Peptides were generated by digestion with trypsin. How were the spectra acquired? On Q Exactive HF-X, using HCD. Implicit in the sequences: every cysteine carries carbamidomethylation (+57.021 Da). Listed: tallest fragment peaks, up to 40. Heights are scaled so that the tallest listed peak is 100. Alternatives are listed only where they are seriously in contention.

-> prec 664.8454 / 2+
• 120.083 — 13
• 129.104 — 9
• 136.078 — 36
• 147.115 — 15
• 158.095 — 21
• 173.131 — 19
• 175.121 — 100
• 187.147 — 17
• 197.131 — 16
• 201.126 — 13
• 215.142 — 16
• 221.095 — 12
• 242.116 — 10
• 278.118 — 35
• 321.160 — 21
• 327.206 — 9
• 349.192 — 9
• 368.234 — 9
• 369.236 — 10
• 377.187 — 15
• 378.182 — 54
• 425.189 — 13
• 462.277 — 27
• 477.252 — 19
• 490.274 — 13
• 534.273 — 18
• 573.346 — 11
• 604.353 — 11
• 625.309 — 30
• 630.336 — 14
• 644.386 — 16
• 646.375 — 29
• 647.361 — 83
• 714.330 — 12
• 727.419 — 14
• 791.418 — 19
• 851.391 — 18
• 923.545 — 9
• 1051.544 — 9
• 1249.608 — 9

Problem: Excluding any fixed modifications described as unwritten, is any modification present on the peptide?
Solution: Yep: oxidation on M5.

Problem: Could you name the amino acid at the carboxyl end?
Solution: Arginine, R.

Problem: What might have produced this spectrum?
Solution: {"YNFIM[Oxidation]AGLVER": 0.99}

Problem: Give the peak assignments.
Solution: 175.121: y1 | 136.078: imm(Y) | 278.118: b2 | 158.095: y1-NH3 | 791.418: y7 | 644.386: y6 | 727.419: y7-CH4SO | 425.189: b3 | 120.083: imm(F) | 573.346: y5

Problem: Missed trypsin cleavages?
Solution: Count: 0.